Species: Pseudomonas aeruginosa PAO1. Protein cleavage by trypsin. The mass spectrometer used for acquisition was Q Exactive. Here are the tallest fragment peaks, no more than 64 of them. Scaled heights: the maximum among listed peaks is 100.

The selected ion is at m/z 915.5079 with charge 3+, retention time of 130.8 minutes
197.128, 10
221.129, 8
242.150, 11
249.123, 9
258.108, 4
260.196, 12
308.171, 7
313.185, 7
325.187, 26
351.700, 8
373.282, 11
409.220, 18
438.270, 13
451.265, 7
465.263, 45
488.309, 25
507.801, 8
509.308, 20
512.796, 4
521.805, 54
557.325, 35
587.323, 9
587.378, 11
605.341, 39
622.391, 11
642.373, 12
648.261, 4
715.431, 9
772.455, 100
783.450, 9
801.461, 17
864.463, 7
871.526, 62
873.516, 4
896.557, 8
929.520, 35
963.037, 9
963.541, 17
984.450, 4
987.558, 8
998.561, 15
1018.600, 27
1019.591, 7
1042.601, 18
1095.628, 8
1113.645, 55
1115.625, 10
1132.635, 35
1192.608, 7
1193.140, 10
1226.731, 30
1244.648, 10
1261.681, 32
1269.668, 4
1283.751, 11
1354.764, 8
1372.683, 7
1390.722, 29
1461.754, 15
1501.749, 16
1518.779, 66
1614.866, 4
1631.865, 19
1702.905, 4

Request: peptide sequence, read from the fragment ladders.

For the precursor at m/z 915.5079 in charge state 3+, the neutral mass is 2743.502 Da.

The y ions, taken from the C-terminus, build up from water plus a proton (19.018):
y2 260.196: +241.178 = a gap, perhaps K + L/I
y3 373.282: +113.086 = L/I
y4 488.309: +115.027 = D
y5 587.378: +99.069 = V
y6 715.431: +128.053 = Q
y7 772.455: +57.024 = G
y8 871.526: +99.071 = V
y9 1018.600: +147.074 = F
y10 1132.635: +114.035 = N
y11 1261.681: +129.046 = E
y12 1390.722: +129.041 = E
y13 1461.754: +71.032 = A
y14 1518.779: +57.025 = G
y15 1631.865: +113.086 = L/I
y16 1702.905: +71.040 = A
Gap between the last y ion and the whole peptide (MH+): 1041.60 = an unassigned stretch

b-ion series, N-terminus onward, starting at 1.007 (a proton):
b? 308.171: +307.164 = an unassigned stretch
b? 409.220: +101.049 = T
b? 605.341: +196.121 = a gap, perhaps P + V
b? 801.461: +196.120 = a gap, perhaps P + V
b? 929.520: +128.059 = Q
b? 1042.601: +113.081 = L/I
b? 1113.645: +71.044 = A
b? 1226.731: +113.086 = L/I
b? 1283.751: +57.020 = G

Result: {307.164}T{196.121}{196.120}QLALGAEENFVGQVDL{241.178}, incomplete where a mass is shown. Any L could be I.

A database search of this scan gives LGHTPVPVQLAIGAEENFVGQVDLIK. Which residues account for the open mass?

- LGH: calculated 307.164, observed 307.164
- PV: calculated 196.121, observed 196.121
- PV: calculated 196.121, observed 196.120
- IK: calculated 241.179, observed 241.178
Whole peptide: calculated 2743.491 Da, measured 2743.502.

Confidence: confident
Peak assignments: 260.196 -> y2 | 373.282 -> y3 | 488.309 -> y4 | 587.378 -> y5 | 715.431 -> y6 | 772.455 -> y7 | 871.526 -> y8 | 1018.600 -> y9 | 1132.635 -> y10 | 1261.681 -> y11 | 1390.722 -> y12 | 1461.754 -> y13 | 1518.779 -> y14 | 1631.865 -> y15 | 1702.905 -> y16 | 308.171 -> b3 | 409.220 -> b4 | 605.341 -> b6 | 351.700 -> b7++ | 801.461 -> b8 | 929.520 -> b9 | 465.263 -> b9++ | 1042.601 -> b10 | 521.805 -> b10++ | 1113.645 -> b11 | 557.325 -> b11++ | 1226.731 -> b12 | 1283.751 -> b13 | 642.373 -> b13++ | 1244.648 -> y11-NH3 | 1501.749 -> y14-NH3 | 587.323 -> b6-H2O | 783.450 -> b8-H2O | 512.796 -> b10-H2O++ | 1095.628 -> b11-H2O | 197.128 -> internal PV | 242.150 -> internal QL | 258.108 -> internal GAE | 313.185 -> internal QLA | 325.187 -> internal PVQ | 438.270 -> internal PVQL | 509.308 -> internal PVQLA | 622.391 -> internal PVQLAI